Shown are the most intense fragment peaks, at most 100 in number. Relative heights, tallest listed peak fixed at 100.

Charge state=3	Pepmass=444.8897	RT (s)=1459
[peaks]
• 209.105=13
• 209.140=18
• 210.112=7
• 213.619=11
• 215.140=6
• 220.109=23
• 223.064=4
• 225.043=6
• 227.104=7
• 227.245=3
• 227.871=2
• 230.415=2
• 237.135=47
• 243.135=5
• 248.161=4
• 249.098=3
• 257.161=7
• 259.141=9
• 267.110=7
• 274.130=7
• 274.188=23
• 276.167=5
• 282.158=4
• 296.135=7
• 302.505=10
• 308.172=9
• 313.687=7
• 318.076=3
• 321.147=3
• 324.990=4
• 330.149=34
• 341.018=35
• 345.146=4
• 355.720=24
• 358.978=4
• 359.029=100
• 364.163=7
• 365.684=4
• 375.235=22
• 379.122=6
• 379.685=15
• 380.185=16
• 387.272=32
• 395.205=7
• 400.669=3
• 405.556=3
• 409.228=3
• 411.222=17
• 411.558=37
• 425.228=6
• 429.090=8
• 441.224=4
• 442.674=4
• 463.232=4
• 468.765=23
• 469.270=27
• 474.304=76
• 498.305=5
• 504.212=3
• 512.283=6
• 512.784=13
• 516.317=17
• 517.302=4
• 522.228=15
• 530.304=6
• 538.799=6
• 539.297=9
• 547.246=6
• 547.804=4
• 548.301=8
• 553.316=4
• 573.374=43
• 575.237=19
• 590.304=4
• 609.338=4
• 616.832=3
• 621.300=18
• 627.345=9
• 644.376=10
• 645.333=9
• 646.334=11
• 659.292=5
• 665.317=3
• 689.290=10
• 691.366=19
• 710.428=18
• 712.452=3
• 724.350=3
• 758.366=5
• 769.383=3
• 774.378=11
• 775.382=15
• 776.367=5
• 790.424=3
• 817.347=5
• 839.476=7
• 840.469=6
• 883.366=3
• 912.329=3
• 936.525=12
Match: C(cys)RPVNQEIVR, good
Modified residues: cysteinylation on C1
Molecular formula: C53H93N19O17S2
Precursor error: +2.6 ppm
Bond coverage: 6 of 9
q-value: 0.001
Neutral mass: 1331.647 Da
Matched peaks: y_2-NH3 at 257.161; y_2 at 274.188; y_5-H2O^2+ at 313.687; b_5^2+ at 345.146; b_2 at 379.122; y_3 at 387.272; b_6-NH3^2+ at 400.669; y_8-H2O^2+ at 468.765; y_4-H2O at 498.305; y_4 at 516.317; a_4 at 547.246; b_4 at 575.237; y_5-NH3 at 627.345; y_5 at 644.376; b_5 at 689.290; b_6 at 817.347; y_7-H2O at 839.476; y_7-NH3 at 840.469; y_8-H2O at 936.525

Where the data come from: The sample originates from Homo sapiens. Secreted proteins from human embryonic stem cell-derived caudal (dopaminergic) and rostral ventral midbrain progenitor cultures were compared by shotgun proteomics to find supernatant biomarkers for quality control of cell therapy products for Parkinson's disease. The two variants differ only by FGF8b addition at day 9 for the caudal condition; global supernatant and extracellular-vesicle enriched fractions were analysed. Peptides were produced with trypsin as the protease. The peptide ions were fragmented by HCD.